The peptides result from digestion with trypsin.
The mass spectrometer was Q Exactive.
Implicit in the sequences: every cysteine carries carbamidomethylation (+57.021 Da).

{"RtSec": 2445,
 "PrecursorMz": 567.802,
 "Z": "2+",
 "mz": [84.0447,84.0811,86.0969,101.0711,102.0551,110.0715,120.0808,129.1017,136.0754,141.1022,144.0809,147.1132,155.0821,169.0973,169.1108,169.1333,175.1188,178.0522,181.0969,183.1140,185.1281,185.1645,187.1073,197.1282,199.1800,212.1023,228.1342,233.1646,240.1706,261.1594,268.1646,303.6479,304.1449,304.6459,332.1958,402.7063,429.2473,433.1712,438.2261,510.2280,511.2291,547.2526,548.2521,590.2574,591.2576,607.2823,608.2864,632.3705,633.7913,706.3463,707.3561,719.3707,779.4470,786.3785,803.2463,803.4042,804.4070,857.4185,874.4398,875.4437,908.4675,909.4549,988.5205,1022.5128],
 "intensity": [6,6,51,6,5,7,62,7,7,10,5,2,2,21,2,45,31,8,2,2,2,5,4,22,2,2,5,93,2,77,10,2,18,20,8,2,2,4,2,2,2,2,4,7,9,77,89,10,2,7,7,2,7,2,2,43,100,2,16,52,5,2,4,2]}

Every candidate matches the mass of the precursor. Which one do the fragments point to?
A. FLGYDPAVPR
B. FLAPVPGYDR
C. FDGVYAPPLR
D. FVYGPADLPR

Option: B; peptide: FLAPVPGYDR.

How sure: 0.99
Fragment annotation: 86.0969 is Imm-L/I, 120.0808 is Imm-F, 136.0754 is Imm-Y, 141.1022 is internal AP-CO, 155.0821 is internal PG, 169.0973 is internal AP, 169.1333 is internal PV-CO, 175.1188 is y1, 185.1281 is internal LA, 197.1282 is internal PV, 233.1646 is a2, 261.1594 is b2, 268.1646 is internal APV, 304.1449 is y5^2, 332.1958 is b3, 429.2473 is b4, 433.1712 is internal PGYD, 510.2280 is y4, 590.2574 is y5-NH3, 607.2823 is y5, 706.3463 is y6, 786.3785 is y7-NH3, 803.4042 is y7, 857.4185 is y8-NH3, 874.4398 is y8